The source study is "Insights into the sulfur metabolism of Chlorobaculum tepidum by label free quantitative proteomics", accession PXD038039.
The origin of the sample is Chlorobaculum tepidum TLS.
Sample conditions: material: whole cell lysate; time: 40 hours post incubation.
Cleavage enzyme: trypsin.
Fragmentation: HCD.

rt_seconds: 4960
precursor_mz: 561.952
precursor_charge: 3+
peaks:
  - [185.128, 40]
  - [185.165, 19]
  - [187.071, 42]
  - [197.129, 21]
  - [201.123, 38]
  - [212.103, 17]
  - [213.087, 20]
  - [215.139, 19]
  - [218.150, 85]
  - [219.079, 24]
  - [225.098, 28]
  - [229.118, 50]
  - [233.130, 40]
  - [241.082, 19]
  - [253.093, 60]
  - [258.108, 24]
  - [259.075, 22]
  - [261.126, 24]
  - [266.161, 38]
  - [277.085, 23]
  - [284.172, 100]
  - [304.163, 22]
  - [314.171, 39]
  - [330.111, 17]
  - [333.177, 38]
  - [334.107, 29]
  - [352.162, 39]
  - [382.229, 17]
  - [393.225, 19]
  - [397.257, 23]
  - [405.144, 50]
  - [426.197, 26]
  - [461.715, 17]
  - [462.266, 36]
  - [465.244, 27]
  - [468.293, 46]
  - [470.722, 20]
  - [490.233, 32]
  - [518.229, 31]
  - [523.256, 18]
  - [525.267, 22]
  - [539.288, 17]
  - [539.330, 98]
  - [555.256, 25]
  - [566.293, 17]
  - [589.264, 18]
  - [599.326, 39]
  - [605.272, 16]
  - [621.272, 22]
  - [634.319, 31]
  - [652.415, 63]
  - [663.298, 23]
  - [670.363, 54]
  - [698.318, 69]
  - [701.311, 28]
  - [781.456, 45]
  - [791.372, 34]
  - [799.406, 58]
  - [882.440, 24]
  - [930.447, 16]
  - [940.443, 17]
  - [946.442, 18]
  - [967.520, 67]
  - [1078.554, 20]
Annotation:
  258.108 b3
  266.161 y2-H2O
  284.172 y2
  314.171 ELA internal
  334.107 GEM(ox) internal
  382.229 y7-H2O++
  393.225 AAIH internal
  397.257 y3
  405.144 b4
  468.293 y4
  490.233 a5
  518.229 b5
  525.267 b6-CH4SO
  539.288 y10-H2O++
  539.330 y5
  589.264 b6
  652.415 y6
  781.456 y7
  967.520 y9
  1078.554 y10-NH3
Sequence: AGEM(ox)IAQGEELAAIHK
Confidence in the match: 99%
Modified residues: oxidation on M4
Theoretical neutral mass: 1682.8298 Da
Bonds covered: 11 of 15
Protein match: Probable transaldolase (tal, Q8KGF8)
Species: Chlorobaculum tepidum
Apparently also in the isolation window: IDMSEYM(ox)EAHTVSR, charge 3, m/z 562.25; its peaks: b2 229.118, y4 462.266, y5 599.326, y6 670.363, y7 799.406, y8 946.442